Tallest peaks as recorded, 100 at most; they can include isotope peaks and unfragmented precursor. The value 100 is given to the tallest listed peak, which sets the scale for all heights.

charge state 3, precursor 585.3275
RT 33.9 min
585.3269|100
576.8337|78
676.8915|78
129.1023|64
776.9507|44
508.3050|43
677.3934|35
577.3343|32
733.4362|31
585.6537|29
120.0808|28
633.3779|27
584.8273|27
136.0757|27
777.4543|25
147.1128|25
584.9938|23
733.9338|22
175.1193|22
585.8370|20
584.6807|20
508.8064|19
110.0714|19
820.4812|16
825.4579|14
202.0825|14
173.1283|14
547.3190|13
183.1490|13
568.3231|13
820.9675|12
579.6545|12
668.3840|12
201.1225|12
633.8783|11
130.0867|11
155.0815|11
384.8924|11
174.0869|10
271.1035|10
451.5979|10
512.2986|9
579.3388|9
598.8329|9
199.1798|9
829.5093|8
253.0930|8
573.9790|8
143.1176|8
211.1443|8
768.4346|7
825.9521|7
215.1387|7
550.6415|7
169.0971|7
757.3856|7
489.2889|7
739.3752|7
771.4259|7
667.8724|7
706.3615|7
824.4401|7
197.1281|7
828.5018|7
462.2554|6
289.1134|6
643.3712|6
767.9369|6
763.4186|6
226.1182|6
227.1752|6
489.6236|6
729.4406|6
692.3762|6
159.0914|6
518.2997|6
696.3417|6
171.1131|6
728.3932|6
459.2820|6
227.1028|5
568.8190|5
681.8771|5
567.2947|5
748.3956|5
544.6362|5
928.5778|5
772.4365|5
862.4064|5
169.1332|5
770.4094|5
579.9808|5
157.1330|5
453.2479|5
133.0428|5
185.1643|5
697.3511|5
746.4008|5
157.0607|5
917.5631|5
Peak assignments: [(110.0714, "imm H"), (143.1176, "int GL-28"), (171.1131, "int GL"), (173.1283, "int SL-28"), (174.0869, "a2"), (175.1193, "y1"), (201.1225, "int SL"), (202.0825, "b2"), (271.1035, "b3-18"), (289.1134, "b3"), (489.2889, "y14(3+)"), (489.6236, "y14(3+) isotope"), (508.3050, "y10(2+)"), (508.8064, "y10(2+) isotope"), (518.2997, "y15(3+)"), (568.3231, "y11-17(2+)"), (576.8337, "y11(2+)"), (577.3343, "y11(2+) isotope"), (579.6545, "precursor-17(3+)"), (585.3269, "precursor(3+)"), (633.3779, "y12(2+)"), (633.8783, "y12(2+) isotope"), (668.3840, "y13-17(2+)"), (676.8915, "y13(2+)"), (677.3934, "y13(2+) isotope"), (733.4362, "y14(2+)"), (733.9338, "y14(2+) isotope"), (739.3752, "b7"), (768.4346, "y15-17(2+)"), (776.9507, "y15(2+)"), (777.4543, "y15(2+) isotope")]
Potential peptides:
* NSSLSLHGGLSSGLRLR | 0.99
Stretches of unproven order: N1-S2, G8-L16

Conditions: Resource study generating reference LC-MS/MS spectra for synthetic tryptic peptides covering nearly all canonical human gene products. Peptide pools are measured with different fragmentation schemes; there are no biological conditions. Peptide fragmentation: HCD. These are synthetic peptides, not a digest.